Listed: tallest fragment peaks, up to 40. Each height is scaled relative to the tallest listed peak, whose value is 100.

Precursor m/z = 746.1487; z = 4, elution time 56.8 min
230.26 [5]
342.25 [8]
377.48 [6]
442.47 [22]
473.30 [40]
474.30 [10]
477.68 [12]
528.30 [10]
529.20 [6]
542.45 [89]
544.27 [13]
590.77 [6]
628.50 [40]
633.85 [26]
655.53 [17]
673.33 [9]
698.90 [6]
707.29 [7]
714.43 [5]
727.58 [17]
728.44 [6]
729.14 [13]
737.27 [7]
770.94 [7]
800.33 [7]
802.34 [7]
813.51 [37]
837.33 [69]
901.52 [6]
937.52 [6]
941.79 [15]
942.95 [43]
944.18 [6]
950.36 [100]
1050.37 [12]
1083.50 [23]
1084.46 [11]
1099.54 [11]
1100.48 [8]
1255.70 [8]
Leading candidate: (+229.16)-RAPEAEAEPESEK(+229.16)PAEEEAPK(+229.16) (confident, 99%)
Calculated monoisotopic mass: 2980.5598 Da
Precursor mass error: +2.0 ppm
Backbone bonds with an ion: 13 of 20
Protein match: E3 ubiquitin-protein ligase HERC2 (PAPYR_6903, A0ABQ8UH86)
Position in protein: 1799-1819
Organism: Paratrimastix pyriformis
Neutral mass: 2980.566 Da
Residues whose order the peaks leave open: R1-E4, A5-E6, P14-E16, P20-K21
Peaks accounted for: 342.25 is b4^2+, 442.47 is b6^2+, 473.30 is y2, 474.30 is y2 isotope, 477.68 is b7^2+, 542.45 is b8^2+, 544.27 is y3, 590.77 is b9^2+, 628.50 is b13^3+, 633.85 is y13^3+, 655.53 is b10^2+, 673.33 is y4, 698.90 is b11^2+, 727.58 is b16^3+, 729.14 is y9^2+, 802.34 is y5, 813.51 is b18^3+, 837.33 is y11^2+ or b19^3+, 901.52 is y12^2+, 937.52 is b7-17, 941.79 is b13^2+ or y13-17^2+, 950.36 is y13^2+, 1050.37 is y15^2+, 1083.50 is b8, 1084.46 is b8 isotope, 1099.54 is y8, 1100.48 is y8 isotope

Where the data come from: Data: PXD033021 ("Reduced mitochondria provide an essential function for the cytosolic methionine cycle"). Taxonomy: Paratrimastix pyriformis. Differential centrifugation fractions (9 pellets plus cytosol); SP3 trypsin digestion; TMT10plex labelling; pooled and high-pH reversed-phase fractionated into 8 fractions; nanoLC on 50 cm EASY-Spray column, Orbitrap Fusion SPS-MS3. Recorded for this sample: material: cells; tmt channels: differential centrifugation subcellular fractions (LOPIT). The digestion used trypsin. MS2 spectra: CID, acquired on Orbitrap Fusion. The fragment scans are low resolution (about ±0.5 m/z).